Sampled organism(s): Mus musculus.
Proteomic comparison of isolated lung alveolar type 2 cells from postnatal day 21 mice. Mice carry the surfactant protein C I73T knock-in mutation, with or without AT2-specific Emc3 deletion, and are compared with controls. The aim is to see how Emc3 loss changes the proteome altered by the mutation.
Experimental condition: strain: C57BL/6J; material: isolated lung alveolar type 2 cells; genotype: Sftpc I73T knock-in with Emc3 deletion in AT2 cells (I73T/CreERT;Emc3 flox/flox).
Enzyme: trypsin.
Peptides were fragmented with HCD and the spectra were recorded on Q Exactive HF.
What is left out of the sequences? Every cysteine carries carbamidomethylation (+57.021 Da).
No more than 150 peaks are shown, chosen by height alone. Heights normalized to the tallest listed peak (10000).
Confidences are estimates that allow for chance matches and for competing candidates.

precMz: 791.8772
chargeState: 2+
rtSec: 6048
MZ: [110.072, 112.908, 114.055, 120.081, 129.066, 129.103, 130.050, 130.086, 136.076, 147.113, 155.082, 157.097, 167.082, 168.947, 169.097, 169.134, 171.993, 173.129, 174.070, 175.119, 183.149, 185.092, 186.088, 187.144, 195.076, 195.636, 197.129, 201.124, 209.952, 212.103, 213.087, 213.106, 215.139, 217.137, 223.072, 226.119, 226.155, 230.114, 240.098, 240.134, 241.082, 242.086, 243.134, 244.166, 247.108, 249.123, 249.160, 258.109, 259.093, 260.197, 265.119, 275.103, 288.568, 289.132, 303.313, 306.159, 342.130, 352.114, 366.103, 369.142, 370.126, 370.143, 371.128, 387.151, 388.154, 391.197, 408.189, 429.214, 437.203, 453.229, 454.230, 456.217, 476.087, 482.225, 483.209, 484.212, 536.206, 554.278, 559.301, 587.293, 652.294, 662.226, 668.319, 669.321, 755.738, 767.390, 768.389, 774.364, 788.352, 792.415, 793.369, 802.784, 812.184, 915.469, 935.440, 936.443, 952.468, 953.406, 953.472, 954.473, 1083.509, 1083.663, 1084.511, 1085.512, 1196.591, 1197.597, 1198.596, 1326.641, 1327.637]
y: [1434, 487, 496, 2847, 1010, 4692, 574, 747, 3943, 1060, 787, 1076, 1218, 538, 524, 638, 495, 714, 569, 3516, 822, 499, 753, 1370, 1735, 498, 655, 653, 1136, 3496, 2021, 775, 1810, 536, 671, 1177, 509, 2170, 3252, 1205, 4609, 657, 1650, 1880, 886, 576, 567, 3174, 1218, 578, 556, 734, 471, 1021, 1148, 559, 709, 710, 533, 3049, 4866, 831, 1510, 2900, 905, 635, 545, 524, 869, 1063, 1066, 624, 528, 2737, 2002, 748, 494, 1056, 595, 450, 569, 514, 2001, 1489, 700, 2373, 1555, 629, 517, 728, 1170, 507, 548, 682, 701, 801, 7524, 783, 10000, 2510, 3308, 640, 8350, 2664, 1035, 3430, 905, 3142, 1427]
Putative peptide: QEELMGQVNTFMR (firm)
Chemical formula: C66H107N19O22S2 | Calculated mass: 1581.7279 Da | Error: +7.5 ppm | Explained intensity: 39% | Bonds covered: 10 of 12 | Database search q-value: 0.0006 | Protein's organism: Mus musculus | Observed mass: 1581.740 Da | Residues whose order the peaks leave open: Q1-E2, G6-Q7
Annotation: 120.08 is imm. F, 175.12 is y(1), 230.11 is a(2), 240.10 is b(2)-H2O, 241.08 is b(2)-NH3, 242.09 is b(2)-NH3 iso1, 258.11 is b(2), 289.13 is y(2)-NH3, 306.16 is y(2), 369.14 is b(3)-H2O, 370.13 is b(3)-NH3, 370.14 is b(3)-H2O iso1, 371.13 is b(3)-NH3 iso1, 387.15 is b(3), 388.15 is b(3) iso1, 453.23 is y(3), 482.23 is b(4)-H2O, 483.21 is b(4)-NH3, 484.21 is b(4)-NH3 iso1, 554.28 is y(4), 668.32 is y(5), 669.32 is y(5) iso1, 767.39 is y(6), 768.39 is y(6) iso1, 935.44 is y(8)-NH3, 936.44 is y(8)-NH3 iso1, 952.47 is y(8), 1083.51 is y(9), 1196.59 is y(10)